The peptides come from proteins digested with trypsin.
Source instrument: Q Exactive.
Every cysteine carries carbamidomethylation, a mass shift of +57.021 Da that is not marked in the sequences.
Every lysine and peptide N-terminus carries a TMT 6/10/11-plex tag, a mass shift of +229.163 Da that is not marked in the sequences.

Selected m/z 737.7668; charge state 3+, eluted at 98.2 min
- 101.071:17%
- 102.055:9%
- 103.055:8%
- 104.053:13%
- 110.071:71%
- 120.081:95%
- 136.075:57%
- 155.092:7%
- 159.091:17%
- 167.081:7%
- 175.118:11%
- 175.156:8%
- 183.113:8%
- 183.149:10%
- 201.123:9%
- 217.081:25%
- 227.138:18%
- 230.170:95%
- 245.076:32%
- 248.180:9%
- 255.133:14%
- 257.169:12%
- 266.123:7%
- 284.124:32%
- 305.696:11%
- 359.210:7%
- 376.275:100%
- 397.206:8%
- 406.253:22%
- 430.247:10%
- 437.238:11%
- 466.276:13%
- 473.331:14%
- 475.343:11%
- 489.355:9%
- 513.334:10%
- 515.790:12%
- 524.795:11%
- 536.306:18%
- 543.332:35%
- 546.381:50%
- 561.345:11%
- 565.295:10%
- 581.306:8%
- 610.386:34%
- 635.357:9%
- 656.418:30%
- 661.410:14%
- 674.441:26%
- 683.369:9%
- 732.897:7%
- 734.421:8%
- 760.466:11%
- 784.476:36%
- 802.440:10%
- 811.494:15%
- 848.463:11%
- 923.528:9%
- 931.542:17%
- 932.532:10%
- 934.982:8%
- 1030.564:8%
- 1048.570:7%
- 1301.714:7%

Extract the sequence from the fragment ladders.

Converting the precursor at m/z 737.7668 (3+) to neutral mass gives 2210.279 Da.

Start at 19.018 (water plus a proton) and follow the y series from the C-terminus:
y1 376.275: +357.257 = K(+229.16)
y2 489.355: +113.080 = L/I
y3 546.381: +57.026 = G
y4 674.441: +128.060 = Q
y5 811.494: +137.053 = H
How far from the last y ion to MH+? 1399.79 = a gap, left open

With a proton (1.007) as the starting point, the b ladder from the N-terminus reads:
b1 359.210: +358.203 = E with the terminal +229.16
b2 430.247: +71.037 = A
b3 543.332: +113.085 = L/I
b4 656.418: +113.086 = L/I
b5 784.476: +128.058 = Q
b6 931.542: +147.066 = F
b? 1301.714: +370.172 = a gap, left open

Across the two ladders, b 1301.714 to the complement of y 811.494: 99.09 = V

Reading, N- to C-terminus: EALLQF[370.172 Da]VHQGLK (unresolved stretches are given as masses). I and L are not distinguished.

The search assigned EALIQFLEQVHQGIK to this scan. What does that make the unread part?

370.172 = LEQ (calculated 370.185)
Total: 2210.283 Da calculated, 2210.279 Da from the precursor.

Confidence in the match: 99%
Peak identities:
imm. Q	101.071
imm. E	102.055
imm. H	110.071
imm. F	120.081
cleaved tag	230.170
internal-HQ	266.123
b_1	359.210
y_1	376.275
y_5 2+	406.253
b_2	430.247
y_2	489.355
b_3	543.332
y_3	546.381
b_4	656.418
y_4	674.441
b_5	784.476
y_5	811.494
b_6	931.542
b_9	1301.714
Probably mixed in: LEYVGGISMLIVVPHK, 3+, precursor 738.44. Ions: y_2 513.334, y_3 610.386, b_3 635.357, b_4 734.421, b_6 848.463